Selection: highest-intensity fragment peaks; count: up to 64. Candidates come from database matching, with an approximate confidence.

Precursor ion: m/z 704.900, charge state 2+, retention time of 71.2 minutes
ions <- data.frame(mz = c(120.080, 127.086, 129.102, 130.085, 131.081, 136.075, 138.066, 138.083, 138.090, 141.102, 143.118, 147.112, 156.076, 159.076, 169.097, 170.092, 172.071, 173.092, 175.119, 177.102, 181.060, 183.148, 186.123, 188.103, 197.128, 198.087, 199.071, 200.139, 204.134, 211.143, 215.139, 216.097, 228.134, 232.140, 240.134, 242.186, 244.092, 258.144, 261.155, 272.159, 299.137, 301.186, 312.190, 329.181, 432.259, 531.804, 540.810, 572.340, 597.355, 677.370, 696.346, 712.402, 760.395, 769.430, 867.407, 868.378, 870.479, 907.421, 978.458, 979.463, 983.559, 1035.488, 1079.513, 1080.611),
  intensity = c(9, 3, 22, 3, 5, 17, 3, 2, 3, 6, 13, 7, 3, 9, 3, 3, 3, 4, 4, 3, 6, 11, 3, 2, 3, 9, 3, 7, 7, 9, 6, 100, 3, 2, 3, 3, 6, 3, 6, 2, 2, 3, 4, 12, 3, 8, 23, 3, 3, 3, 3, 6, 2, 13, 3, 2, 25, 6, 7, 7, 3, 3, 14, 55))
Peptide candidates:
#1 SQIPLTGPNAVVGR (prob. 99%)
Mods: none | Molecular formula: C61H105N19O19 | Calculated mass: 1407.7834 Da | Backbone bonds with an ion: 8 of 13 | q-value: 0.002 | Peptide ends: one end was not made by the enzyme
Fragment annotation: 175.12 = y1 | 232.14 = y2 | 712.40 = y7 | 769.43 = y8 | 870.48 = y9 | 983.56 = y10 | 1080.61 = y11 | 540.81 = y11++ | 597.36 = y12++ | 216.10 = b2 | 329.18 = b3 | 531.80 = y11-H2O++ | 198.09 = b2-H2O | 199.07 = b2-NH3 | 188.10 = a2 | 301.19 = a3 | 131.08 = internal TG-CO | 159.08 = internal TG | 183.15 = internal IP-CO | 197.13 = internal LT-H2O | 211.14 = internal IP | 215.14 = internal LT | 272.16 = internal LTG | 312.19 = internal PLT

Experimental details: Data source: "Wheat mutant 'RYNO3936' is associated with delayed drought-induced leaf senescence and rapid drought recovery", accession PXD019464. Sample source (organism): Triticum aestivum. Experimental condition: material: leaf. Digestion: trypsin. MS instrument: Orbitrap Fusion.